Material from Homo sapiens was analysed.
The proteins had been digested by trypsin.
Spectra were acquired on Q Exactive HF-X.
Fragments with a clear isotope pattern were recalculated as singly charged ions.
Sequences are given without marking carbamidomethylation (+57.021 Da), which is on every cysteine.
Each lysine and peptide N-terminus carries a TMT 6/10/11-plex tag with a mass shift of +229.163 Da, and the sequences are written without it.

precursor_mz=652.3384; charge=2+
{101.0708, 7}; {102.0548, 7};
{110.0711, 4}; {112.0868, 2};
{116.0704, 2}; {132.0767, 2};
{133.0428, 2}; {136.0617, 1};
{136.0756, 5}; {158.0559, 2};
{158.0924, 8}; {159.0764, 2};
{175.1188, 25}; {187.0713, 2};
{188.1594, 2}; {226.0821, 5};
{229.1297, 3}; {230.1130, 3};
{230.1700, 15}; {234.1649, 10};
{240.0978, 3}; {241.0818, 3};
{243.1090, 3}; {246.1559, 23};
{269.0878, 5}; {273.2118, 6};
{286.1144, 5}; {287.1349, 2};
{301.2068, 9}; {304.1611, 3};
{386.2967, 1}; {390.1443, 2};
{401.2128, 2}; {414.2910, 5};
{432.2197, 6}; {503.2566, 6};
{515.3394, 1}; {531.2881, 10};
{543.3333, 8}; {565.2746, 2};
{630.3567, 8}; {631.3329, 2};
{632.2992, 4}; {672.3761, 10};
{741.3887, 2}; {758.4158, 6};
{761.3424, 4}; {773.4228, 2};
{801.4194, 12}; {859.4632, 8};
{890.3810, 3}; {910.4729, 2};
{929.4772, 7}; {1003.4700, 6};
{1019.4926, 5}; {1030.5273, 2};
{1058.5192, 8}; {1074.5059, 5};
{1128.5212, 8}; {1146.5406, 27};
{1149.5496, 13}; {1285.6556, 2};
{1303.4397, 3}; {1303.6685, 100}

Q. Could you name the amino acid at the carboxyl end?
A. Arginine (R).

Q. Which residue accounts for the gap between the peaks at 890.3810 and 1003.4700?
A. The gap equals 113.0890 and corresponds to leucine or isoleucine (L/I), which has a residue mass of 113.0841.

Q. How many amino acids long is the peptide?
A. It contains 9 residues.

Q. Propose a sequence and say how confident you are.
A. ALEEEQEAR
Probability: 0.99

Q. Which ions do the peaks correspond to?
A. 101.07 = immonium Q, 102.05 = immonium E, 112.09 = immonium R-NH3, 158.09 = y1-NH3, 175.12 = y1, 229.13 = y2-NH3, 230.17 = tag ion, 246.16 = y2, 273.21 = a1, 301.21 = b1, 386.30 = a2, 414.29 = b2, 503.26 = y4, 515.34 = a3, 543.33 = b3, 632.30 = y5, 672.38 = b4, 761.34 = y6, 773.42 = a5, 801.42 = b5, 890.38 = y7, 929.48 = b6, 1003.47 = y8, 1030.53 = a7, 1058.52 = b7, 1303.67 = prec